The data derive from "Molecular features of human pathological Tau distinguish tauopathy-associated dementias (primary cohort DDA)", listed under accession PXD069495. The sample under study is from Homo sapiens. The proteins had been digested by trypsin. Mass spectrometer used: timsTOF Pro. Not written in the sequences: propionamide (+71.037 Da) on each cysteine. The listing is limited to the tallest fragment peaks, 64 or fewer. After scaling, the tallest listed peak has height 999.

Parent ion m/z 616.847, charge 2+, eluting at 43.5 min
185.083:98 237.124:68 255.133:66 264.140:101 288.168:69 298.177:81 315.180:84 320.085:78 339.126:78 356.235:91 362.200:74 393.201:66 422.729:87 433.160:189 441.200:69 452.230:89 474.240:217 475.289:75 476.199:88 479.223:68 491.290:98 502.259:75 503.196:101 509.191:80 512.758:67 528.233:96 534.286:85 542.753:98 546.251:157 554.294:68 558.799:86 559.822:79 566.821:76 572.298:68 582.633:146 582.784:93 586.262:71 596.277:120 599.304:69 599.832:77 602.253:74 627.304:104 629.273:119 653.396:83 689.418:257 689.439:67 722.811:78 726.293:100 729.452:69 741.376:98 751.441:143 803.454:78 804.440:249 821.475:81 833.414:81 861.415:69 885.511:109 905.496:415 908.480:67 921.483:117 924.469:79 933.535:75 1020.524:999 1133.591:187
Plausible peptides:
#1 VLDTDTITQVK, probability 99%
Elemental formula: C53H93N13O20
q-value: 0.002
Protein match: Plexin-B3 (PLXNB3, Q9ULL4)
Protein's organism: Homo sapiens
Order not shown by the fragments: T6-I7, T8-K11
Peak assignments: 475.289 = y4+ | 689.418 = y6+ | 804.440 = y7+ | 905.496 = y8+ | 1020.524 = y9+ | 1133.591 = y10+ | 502.259 = y9-NH3++ | 558.799 = y10-NH3++ | 627.304 = b6-H2O+ | 433.160 = int(DTDT)